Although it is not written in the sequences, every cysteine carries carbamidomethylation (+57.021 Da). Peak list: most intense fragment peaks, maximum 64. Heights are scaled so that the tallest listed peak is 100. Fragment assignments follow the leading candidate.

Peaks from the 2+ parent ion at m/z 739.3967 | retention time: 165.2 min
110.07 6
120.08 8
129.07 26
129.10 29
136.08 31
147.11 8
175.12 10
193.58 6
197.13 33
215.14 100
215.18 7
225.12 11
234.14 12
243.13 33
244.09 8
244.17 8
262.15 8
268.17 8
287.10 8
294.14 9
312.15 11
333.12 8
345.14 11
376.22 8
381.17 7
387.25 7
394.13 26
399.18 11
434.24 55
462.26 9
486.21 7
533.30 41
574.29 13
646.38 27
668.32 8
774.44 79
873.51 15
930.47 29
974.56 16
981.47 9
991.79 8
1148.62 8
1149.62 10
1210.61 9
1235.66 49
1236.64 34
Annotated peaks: 175.12 (y1), 262.15 (y2), 434.24 (y4), 533.30 (y5), 646.38 (y6), 774.44 (y7), 873.51 (y8), 974.56 (y9), 1148.62 (y11), 1235.66 (y12), 243.13 (b2), 225.12 (b2-H2O), 312.15 (b3-H2O), 399.18 (b4-H2O), 486.21 (b5-H2O), 215.14 (a2), 1149.62 (y11 13C)
Best hit: EISSSTVQLVTASR [confident]
Modifications: none
Elemental formula: C61H108N18O24
Calculated mass: 1476.7784 Da
Precursor error: +0.3 ppm
Protein: I/LWEQ domain-containing protein (TRIADDRAFT_59009, B3S4A0)
Location: 795-808
Precursor neutral mass: 1476.779 Da

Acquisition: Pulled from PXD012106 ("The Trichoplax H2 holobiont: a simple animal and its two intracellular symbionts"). Source organism: Trichoplax sp. H2. The sample: material: whole animals. Peptides were produced with trypsin as the protease. MS instrument: Q Exactive | fragmentation: HCD.